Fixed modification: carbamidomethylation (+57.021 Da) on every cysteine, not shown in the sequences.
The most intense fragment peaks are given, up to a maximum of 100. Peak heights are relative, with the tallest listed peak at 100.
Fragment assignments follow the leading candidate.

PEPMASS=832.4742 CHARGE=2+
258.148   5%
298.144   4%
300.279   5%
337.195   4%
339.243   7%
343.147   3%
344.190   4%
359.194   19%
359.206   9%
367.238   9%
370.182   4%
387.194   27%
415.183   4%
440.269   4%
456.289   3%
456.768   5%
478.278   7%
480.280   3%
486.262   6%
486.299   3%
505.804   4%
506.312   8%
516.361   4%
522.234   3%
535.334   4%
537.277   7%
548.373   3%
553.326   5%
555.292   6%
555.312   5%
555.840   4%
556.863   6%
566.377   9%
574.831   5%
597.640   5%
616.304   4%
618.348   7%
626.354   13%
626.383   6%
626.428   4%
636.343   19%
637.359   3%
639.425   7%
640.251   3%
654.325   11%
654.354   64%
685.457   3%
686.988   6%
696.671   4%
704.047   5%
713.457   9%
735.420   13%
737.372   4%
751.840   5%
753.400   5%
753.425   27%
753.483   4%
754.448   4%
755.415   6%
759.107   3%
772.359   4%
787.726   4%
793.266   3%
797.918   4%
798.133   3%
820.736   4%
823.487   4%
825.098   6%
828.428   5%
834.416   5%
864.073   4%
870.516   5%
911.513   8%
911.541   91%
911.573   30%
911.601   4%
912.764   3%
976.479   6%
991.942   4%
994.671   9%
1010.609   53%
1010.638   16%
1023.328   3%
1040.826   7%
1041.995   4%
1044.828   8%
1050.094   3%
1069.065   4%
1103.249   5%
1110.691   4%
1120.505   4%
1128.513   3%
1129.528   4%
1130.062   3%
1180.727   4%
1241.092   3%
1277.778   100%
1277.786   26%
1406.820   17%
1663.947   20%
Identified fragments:
ion	m/z
y9	911.541
y10 +V	1010.609
y10++	505.804
y12 +AV	1180.727
y13 +P	1277.778
y14 +E	1406.820
b3 +SVA	258.148
b4 +E	387.194
b6 +PA	555.292
b7 +V	654.354
b8 +V	753.425
b6-H2O	537.277
b7-H2O	636.343
b8-H2O	735.420
prec-H2O++	823.487
int(AEP)	298.144
int(PAVV)	367.238
Best hit: SVAEPAVVPEGLGLVAR - 90%
Modified residues: none
Formula: C74H126N20O23
Precursor mass error: +2.0 ppm
Backbone bonds with an ion: 6 of 16

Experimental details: Source species: Arabidopsis thaliana. Recorded for this sample: material: seedlings; time: 10 days; extract: anti-GFP immunoprecipitation. Digest: trypsin. Fragmentation by CID; spectra measured on timsTOF Pro.